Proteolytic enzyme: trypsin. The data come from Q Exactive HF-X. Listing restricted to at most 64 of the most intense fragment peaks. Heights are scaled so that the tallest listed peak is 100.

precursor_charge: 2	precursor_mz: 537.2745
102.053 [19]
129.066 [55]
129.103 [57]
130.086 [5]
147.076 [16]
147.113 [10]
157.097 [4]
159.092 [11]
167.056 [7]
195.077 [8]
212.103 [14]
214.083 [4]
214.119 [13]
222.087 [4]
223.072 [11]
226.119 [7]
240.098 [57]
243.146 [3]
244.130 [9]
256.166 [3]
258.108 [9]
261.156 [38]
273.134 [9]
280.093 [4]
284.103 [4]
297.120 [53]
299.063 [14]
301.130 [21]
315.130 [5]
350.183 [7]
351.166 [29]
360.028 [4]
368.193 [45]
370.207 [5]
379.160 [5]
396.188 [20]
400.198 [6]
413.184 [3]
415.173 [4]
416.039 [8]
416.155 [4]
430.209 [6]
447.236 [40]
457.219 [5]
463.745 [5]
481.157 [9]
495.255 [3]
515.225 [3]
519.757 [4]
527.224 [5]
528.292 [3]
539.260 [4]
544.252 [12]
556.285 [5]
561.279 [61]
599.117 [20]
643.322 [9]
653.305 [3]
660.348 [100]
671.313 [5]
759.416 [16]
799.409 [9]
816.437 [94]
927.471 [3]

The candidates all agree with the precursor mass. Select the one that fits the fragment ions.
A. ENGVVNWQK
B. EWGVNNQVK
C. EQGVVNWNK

EQGVVNWNK, labeled C.

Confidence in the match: almost certain
Peak annotations: a1 102.053, y1-H2O 129.103, y1-NH3 130.086, y1 147.113, internal-GV 157.097, immonium W 159.092, internal-VN 214.119, b2-H2O 240.098, y2-H2O 243.146, y2-NH3 244.130, internal-GVV 256.166, b2 258.108, y2 261.156, internal-NW-CO 273.134, b3-H2O 297.120, internal-NW 301.130, b3 315.130, internal-GVVN 370.207, b4-H2O 396.188, internal-VNW 400.198, internal-NWN 415.173, y3-NH3 430.209, y3 447.236, b5-H2O 495.255, y4-NH3 544.252, y4 561.279, y5-NH3 643.322, y5 660.348, y6 759.416, y7-NH3 799.409, y7 816.437, y8-NH3 927.471